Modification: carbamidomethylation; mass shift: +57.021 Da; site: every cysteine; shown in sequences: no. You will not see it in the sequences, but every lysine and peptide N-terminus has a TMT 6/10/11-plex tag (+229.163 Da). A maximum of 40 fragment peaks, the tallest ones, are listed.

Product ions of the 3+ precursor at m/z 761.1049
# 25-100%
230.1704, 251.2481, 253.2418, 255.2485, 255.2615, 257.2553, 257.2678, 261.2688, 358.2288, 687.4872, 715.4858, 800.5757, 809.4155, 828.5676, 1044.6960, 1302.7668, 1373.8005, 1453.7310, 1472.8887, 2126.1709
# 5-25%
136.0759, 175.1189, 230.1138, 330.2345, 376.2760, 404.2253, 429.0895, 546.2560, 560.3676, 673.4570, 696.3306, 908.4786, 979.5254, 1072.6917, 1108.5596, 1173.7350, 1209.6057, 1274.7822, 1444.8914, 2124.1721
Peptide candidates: {"QKLPFTEAVIYETQR": "99%"}
Modified residues: only the fixed ones
Calculated mass: 2280.2884 Da
Intensity explained: 49%
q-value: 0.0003
Protein match: Cytochrome P450 2K4-like (A0A3Q2DC04)
Location: 362-376
Residues the ladder does not order: P4-F5, Y11-E12, T13-Q14
Explained peaks: 136.08 -> imm(Y); 175.12 -> y1; 230.11 -> int. TQ; 230.17 -> cleaved tag; 330.23 -> a1; 358.23 -> b1; 404.23 -> y3; 546.26 -> int. PFTEA; 687.49 -> a2; 696.33 -> y5; 715.49 -> b2; 800.58 -> a3; 809.42 -> y6; 828.57 -> b3; 908.48 -> y7; 979.53 -> y8; 1044.70 -> a5; 1072.69 -> b5; 1108.56 -> y9; 1173.74 -> b6; 1209.61 -> y10; 1444.89 -> a9; 1453.73 -> y12; 1472.89 -> b9

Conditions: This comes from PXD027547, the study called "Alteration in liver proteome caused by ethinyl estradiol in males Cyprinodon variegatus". Species sampled: Cyprinodon variegatus. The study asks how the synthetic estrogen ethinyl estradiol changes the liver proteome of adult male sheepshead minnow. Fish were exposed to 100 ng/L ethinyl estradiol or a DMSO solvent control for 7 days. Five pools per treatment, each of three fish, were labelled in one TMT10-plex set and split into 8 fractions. Recorded for this sample: run type: fraction series; material: liver; sex: male; TMT mix: 5 ethinyl estradiol 100 ng/L pools and 5 solvent control (DMSO) pools; time: 7 days exposure. The sample was digested using trypsin. Mass spectrometer: LTQ Orbitrap Elite.